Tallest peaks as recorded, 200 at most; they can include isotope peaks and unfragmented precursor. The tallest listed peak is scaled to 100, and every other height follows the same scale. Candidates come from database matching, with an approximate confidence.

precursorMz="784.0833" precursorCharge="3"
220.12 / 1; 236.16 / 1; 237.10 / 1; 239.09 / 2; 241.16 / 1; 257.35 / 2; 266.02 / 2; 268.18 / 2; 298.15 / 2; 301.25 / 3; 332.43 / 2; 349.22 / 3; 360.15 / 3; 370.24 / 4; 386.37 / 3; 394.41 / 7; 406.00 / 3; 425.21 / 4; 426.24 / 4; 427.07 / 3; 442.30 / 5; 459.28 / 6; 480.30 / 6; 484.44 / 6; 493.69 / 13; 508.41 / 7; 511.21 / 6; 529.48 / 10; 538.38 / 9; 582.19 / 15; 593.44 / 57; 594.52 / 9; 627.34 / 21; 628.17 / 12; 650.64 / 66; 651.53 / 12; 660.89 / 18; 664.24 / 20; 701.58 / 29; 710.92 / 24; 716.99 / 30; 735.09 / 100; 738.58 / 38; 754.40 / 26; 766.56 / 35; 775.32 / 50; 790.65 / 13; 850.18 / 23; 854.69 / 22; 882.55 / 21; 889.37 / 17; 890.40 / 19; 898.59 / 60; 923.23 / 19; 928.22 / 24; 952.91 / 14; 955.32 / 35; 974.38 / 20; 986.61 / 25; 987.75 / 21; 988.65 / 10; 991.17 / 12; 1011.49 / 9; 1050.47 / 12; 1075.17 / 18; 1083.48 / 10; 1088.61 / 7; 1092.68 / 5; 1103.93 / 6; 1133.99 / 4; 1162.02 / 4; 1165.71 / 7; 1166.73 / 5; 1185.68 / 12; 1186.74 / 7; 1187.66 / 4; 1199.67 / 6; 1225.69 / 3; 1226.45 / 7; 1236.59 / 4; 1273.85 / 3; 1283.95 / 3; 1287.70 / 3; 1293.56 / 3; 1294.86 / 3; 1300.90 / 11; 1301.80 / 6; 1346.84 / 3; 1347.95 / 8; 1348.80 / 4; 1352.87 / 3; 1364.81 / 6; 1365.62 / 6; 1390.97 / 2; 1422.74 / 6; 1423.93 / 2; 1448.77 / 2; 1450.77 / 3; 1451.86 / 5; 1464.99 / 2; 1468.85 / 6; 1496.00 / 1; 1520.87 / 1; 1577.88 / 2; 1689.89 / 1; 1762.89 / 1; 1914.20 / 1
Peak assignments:
mz,ion
735.09,y15++
650.64,y13++
898.59,y18++
593.44,y12++
955.32,y19++
754.40,b7
986.61,y9
882.55,b8
974.38,b19++
889.37,y8
493.69,y9++
1185.68,y12
1300.90,y13
529.48,y10++
1083.48,y21++
538.38,b5-NH3
1165.71,b11
1186.74,y12 isotope
1301.80,y13 isotope
1468.85,y15
1364.81,b14
1365.62,b14 isotope
442.30,b4
1166.73,b11 isotope
425.21,b4-NH3
386.37,y4-H2O
1450.77,y15-H2O
1293.56,b13
Peptide: GKQQLAQQPAN(+0.98)GAAPLKEDAVSK [almost certain, 99%]
Modifications: deamidation on N11
Calculated mass: 2349.2288 Da
Precursor error: -0.3 ppm
Share of listed intensity explained: 44%
Backbone bonds with an ion: 11 of 22
Organism: Mus musculus
Neutral mass: 2349.228 Da

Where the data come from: The sample was obtained from Mus musculus. Experimental condition: strain: C2; material: myotubes; treatment: electrical pulse stimulation 4 h; time: differentiation day 4; extract: streptavidin pull-down of biotinylated proteins; mixed conditions: BirA* control, BirA*-FLNc d18-21 with biotin, BirA*-FLNc d18-21 without biotin. The proteins were cleaved with trypsin. Note that the instrument was LTQ Orbitrap Elite. Fragment m/z values are accurate only to about 0.5.